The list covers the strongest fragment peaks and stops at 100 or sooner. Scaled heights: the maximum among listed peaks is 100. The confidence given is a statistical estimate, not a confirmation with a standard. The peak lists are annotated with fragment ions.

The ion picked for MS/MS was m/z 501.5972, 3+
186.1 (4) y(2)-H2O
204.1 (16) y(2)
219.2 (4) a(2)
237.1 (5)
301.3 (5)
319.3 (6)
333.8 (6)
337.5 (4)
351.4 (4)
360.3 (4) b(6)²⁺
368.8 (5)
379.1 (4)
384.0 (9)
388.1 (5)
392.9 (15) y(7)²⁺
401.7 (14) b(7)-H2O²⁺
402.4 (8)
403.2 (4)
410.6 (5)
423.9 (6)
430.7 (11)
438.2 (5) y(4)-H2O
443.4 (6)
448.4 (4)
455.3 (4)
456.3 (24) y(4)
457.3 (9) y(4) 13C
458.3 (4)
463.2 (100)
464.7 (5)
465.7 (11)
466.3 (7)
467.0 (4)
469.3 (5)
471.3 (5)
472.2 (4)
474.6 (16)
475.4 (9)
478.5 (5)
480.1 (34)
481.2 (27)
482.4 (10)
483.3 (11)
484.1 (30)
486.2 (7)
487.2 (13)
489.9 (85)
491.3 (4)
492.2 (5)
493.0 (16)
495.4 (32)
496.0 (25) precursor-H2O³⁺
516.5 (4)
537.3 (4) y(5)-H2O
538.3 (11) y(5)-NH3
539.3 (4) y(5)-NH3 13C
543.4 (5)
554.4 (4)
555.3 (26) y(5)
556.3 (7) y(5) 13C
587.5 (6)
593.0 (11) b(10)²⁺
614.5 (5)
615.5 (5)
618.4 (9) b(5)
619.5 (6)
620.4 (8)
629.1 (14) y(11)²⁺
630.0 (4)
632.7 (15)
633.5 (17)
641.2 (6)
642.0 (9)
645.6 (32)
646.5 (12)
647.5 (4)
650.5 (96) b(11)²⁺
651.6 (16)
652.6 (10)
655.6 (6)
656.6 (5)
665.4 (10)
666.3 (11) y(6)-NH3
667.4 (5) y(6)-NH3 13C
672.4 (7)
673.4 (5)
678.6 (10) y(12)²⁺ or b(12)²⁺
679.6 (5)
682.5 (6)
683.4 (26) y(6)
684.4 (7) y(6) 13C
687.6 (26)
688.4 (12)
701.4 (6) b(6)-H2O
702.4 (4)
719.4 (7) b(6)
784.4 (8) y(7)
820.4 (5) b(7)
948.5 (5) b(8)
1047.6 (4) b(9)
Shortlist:
* FVRSQTTQVHDGK | very high
Elemental formula: C64H103N21O21 | Theoretical neutral mass: 1501.7637 Da | Precursor mass error: +4.0 ppm | Matched intensity: 33% | Bonds covered: 8 of 12 | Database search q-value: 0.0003 | Observed mass: 1501.770 Da

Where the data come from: Experimental condition: run type: standard; material: synthetic tryptic peptide pool. Spectra were acquired by CID fragmentation; the instrument was Orbitrap Fusion ETD. The fragment scans are low resolution (about ±0.5 m/z). These are synthetic peptides, not a digest.